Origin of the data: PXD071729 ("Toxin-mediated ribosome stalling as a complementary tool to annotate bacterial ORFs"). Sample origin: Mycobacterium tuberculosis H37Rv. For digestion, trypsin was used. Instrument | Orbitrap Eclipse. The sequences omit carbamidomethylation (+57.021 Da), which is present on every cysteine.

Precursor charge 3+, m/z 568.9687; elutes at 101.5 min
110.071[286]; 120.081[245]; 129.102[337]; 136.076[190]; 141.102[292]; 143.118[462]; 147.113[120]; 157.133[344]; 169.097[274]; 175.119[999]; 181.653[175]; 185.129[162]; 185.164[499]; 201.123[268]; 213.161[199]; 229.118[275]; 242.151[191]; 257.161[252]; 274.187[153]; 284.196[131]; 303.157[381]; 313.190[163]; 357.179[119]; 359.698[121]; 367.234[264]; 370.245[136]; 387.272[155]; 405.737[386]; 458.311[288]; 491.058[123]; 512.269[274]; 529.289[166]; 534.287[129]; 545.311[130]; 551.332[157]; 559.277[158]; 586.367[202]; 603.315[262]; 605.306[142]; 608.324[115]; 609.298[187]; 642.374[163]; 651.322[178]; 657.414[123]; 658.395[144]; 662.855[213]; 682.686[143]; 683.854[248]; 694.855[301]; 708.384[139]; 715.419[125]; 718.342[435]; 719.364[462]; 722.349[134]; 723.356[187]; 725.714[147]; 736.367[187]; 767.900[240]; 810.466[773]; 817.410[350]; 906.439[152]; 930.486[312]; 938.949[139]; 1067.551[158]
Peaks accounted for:
175.119: y1
603.315: y5
718.342: y6
817.410: y7
930.486: y8
1067.551: y9
534.287: y9^2+
683.854: y12^2+
719.364: y13^2+
767.900: y14^2+
512.269: y14^3+
143.118: a2
605.306: int(PALDAH)
110.071: immonium H
Top candidate: GIPALDAHLVDEVAER, probability 0.99
Modifications: none; Monoisotopic mass: 1703.8842 Da; Error: +0.0 ppm; Intensity explained: 31%; Cleavages seen: 9 of 15; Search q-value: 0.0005; Protein match: Probable conserved membrane protein (Rv0347, O06298); Residues: 285-300; Observed mass: 1703.884 Da